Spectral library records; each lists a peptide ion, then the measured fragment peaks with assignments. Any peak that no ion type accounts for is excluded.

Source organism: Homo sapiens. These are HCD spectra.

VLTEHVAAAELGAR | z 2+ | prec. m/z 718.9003
110.072	27	Imm-H
175.120	9	y1
185.166	22	a2
209.140	11	internal-HV-CO
213.088	17	internal-TE-H2O
213.161	18	b2
231.100	4	internal-TE
237.135	11	internal-HV
249.099	5	internal-EH-H2O
267.110	6	internal-EH
296.197	6	b3-H2O
314.172	12	internal-AEL
314.209	6	b3
366.179	4	internal-EHV
368.158	15	internal-TEH
416.263	12	y4
467.227	5	internal-TEHV
497.777	23	y10^2+
552.316	20	a5
562.299	5	y11^2+
580.312	16	b5
612.824	9	y12^2+
616.345	14	y6
651.383	5	a6
679.380	12	b6
687.383	24	y7
758.420	100	y8
857.489	54	y9
994.548	30	y10
1123.594	8	y11
1224.638	13	y12
P(correct): 0.99

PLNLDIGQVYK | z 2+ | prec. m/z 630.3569
129.103	10	y1-H2O
130.087	5	y1-NH3
136.077	5	Imm-Y
147.114	11	y1
183.151	100	a2
186.088	4	internal-GQ
200.141	5	internal-LN-CO
211.145	52	b2
228.135	9	internal-LN
310.178	33	y2
325.189	63	b3
409.248	9	y3
438.273	9	b4
553.302	8	b5
594.325	27	y5
707.414	31	y6
822.441	32	y7
935.528	30	y8
1049.571	64	y9
1162.653	21	y10
P(correct): 0.99

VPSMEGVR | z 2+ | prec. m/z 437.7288
129.103	9	internal-GV-CO
157.099	9	internal-GV
158.093	2	y1-NH3
167.082	1	internal-PS-H2O
169.135	11	a2
175.120	9	y1
185.093	14	internal-PS
197.130	9	b2
298.123	1	internal-PSM-H2O
316.136	1	internal-PSM
331.211	13	y3
379.189	4	y7-H2O^2+
388.195	100	y7^2+
443.233	2	y4-NH3
445.176	4	internal-PSME
460.255	13	y4
591.296	29	y5
660.320	4	y6-H2O
678.329	86	y6
775.381	30	y7
P(correct): 0.99

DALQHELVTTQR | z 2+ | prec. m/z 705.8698
110.071	16	Imm-H
159.076	6	a2
175.118	13	y1
187.071	19	b2
201.122	3	internal-VT
242.149	7	internal-LQ
249.098	12	internal-HE-H2O
267.108	7	internal-HE
272.160	4	a3
286.148	4	y2-NH3
300.156	23	b3
404.223	13	y3
428.210	4	b4
492.268	56	y8^2+
505.273	52	y4
537.278	12	a5
547.294	37	y9-H2O^2+
547.787	22	y9-NH3^2+
556.295	6	y9^2+
565.271	22	b5
604.341	42	y5
612.835	11	y10^2+
648.357	12	y11^2+
694.314	27	b6
696.865	7	p-H2O^2+
697.364	26	p-NH3^2+
717.426	68	y6
807.396	13	b7
828.462	5	y7-H2O
846.468	76	y7
906.464	13	b8
983.524	100	y8
1111.585	30	y9
P(correct): 0.99

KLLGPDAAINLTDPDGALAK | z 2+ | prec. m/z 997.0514
129.102	17	y1-H2O
130.087	3	y1-NH3
147.113	8	y1
213.087	4	internal-PD
218.150	15	y2
224.175	3	b2-H2O
242.187	2	b2
270.109	17	internal-GPD
327.275	2	a3
331.233	12	y3
337.259	7	b3-H2O
341.145	10	internal-GPDA
355.161	4	internal-PDAA
355.270	10	b3
383.192	3	internal-LGPD
402.271	4	y4
412.291	11	b4
454.232	12	internal-PDGAL
459.293	34	y5
525.268	16	internal-PDGALA
624.371	18	b6
653.362	3	y7-H2O
671.373	100	y7
695.409	10	b7
748.432	3	b8-H2O
766.448	10	b8
786.398	11	y8
796.414	7	b16^2+
831.937	8	b17^2+
876.460	9	y18^2+
879.534	16	b9
887.448	14	y9
988.039	3	p-H2O^2+
988.542	10	p-NH3^2+
993.576	4	b10
1000.529	10	y10
1106.666	6	b11
1114.575	31	y11
1207.702	9	b12
1227.654	16	y12
1298.701	13	y13
1322.734	72	b13
1369.733	10	y14
1534.809	8	b15
1581.824	11	y16
1638.823	12	y17
1662.872	4	b17
P(correct): 0.99